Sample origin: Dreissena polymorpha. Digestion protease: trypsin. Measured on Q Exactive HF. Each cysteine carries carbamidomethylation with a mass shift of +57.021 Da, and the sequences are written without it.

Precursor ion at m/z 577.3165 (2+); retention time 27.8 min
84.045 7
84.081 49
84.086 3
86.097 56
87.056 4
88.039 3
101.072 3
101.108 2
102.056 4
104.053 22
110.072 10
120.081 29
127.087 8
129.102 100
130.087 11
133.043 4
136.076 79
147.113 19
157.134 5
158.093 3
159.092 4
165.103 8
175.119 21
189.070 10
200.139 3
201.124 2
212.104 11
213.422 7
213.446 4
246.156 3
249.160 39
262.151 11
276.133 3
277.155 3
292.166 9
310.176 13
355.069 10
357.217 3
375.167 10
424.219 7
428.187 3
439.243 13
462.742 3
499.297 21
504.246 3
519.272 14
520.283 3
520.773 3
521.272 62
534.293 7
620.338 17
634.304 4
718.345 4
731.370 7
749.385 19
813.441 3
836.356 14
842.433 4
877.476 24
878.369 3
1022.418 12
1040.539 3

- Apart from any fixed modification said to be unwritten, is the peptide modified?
  No modification to report.

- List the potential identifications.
  1. LYKEVPNYK: confident

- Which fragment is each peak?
  84.045	immonium E-H2O
84.081	immonium K-NH3
86.097	immonium L/I
87.056	immonium N
101.108	immonium K
102.056	immonium E
129.102	y1-H2O
130.087	y1-NH3
136.076	immonium Y
147.113	y1
212.104	internal PN
249.160	a2
277.155	b2
292.166	y2-H2O
310.176	y2
375.167	internal PNY
424.219	y3
439.243	y7++
504.246	y4-NH3
520.773	y8++
521.272	y4
534.293	b4
620.338	y5
731.370	y6-H2O
749.385	y6
877.476	y7
1040.539	y8

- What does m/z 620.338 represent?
  At m/z 620.338 the ion is y5, which denotes the last 5 residues (VPNYK), charge 1+.

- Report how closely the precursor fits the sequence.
  The m/z calculates to 577.3162, so the error is +0.5 ppm.

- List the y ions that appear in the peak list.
  y1, y2, y3, y4, y5, y6, y7 and y8.